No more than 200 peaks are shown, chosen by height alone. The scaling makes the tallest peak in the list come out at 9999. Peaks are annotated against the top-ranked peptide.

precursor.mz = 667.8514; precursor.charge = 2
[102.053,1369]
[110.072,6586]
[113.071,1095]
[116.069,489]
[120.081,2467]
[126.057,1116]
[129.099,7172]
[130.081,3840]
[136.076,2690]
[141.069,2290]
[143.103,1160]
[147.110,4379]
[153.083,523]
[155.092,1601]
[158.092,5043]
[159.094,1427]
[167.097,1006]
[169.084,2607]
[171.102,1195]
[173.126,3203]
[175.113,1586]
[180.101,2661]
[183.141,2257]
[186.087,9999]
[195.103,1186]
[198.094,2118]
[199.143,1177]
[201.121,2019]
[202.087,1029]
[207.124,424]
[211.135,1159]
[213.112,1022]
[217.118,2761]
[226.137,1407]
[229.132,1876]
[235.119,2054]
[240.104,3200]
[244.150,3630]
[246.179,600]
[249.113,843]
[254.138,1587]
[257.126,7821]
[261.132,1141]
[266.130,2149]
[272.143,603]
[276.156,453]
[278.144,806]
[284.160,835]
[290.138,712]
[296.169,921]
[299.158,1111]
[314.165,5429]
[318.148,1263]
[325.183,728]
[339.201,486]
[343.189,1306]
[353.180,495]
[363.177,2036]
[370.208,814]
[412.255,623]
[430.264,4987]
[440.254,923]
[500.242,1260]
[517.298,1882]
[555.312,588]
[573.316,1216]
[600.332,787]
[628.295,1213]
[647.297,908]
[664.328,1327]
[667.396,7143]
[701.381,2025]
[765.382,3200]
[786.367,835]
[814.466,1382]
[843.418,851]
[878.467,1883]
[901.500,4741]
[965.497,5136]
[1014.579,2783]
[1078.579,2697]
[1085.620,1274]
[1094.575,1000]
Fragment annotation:
147.110 y1 +K
246.179 y2 +V
430.264 y4 +PS
517.298 y5 +S
664.328 y6 +M[Oxidation]
765.382 y7 +T
878.467 y8 +L
965.497 y9 +S
1078.579 y10 +L
186.087 b2 +NA
257.126 b3 +A
370.208 b4 +L
412.255 y4-H2O
600.332 y6-CH4SO
647.297 y6-NH3
701.381 y7-CH4SO
814.466 y8-CH4SO
901.500 y9-CH4SO
1014.579 y10-CH4SO
1085.620 y11-CH4SO
353.180 b4-NH3
158.092 a2
229.132 a3
284.160 internal-PSV
159.094 a2 M+1
Best candidate: NAALSLTM[Oxidation]SPSVK
Assignment confidence: near certain, 99%
Mods: oxidation on M8 | Chemical formula: C56H99N15O20S | Calculated monoisotopic mass: 1333.6912 Da | Error: -2.2 ppm | Intensity explained: 39% | Backbone bonds with an ion: 10 of 12 | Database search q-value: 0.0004 | Protein match: Large ribosomal subunit protein uL1 (rplA, A8FKR0) | Residues: 211-223 | Protein's organism: Campylobacter jejuni | Neutral mass: 1333.688 Da | Order taken from the database: N1-A2, P10-S11

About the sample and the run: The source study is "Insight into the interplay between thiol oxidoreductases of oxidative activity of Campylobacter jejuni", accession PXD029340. The analysed material came from Campylobacter jejuni subsp. jejuni 81116. The study characterises the oxidative Dsb disulfide-bond system of Campylobacter jejuni, combining structural and biochemical work on two monomeric DsbA proteins. Comparative proteomics of periplasmic extracts compared wild-type cells with a double mutant lacking DsbA1 and C8J_1298, with three biological replicates each, to identify Dsb substrates. Proteins were digested with trypsin. The instrument used was Q Exactive.